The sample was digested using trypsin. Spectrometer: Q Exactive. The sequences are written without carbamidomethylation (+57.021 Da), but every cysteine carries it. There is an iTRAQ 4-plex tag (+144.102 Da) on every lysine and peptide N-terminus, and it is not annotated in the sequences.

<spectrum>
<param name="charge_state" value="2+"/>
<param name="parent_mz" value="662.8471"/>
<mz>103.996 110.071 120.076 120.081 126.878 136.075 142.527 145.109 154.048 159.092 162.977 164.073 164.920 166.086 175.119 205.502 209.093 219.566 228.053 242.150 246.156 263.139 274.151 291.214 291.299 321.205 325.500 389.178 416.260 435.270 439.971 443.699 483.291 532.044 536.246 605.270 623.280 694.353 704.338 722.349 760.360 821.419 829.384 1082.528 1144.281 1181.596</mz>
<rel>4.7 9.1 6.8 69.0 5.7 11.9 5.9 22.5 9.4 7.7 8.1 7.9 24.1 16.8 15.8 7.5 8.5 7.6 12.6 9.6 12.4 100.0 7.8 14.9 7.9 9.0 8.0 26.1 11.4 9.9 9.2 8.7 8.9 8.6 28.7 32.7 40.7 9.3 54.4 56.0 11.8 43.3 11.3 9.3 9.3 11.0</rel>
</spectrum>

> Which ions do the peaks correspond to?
{"166.086": "y1", "263.139": "y2", "274.151": "b1", "389.178": "b2", "536.246": "b3", "623.280": "b4", "722.349": "b5", "821.419": "b6", "605.270": "b4-H2O", "704.338": "b5-H2O", "246.156": "a1", "694.353": "a5", "242.150": "int(LQ)", "120.081": "imm. F", "145.109": "cleaved tag"}

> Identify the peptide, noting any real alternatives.
EDFSVVLQPF
Confidence: secure

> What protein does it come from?
Phospholipase B1, membrane-associated (Plb1, Q3TTY0), residues 972 to 981.

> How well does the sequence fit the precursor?
The theoretical m/z is 662.8489, which gives an error of -2.7 ppm.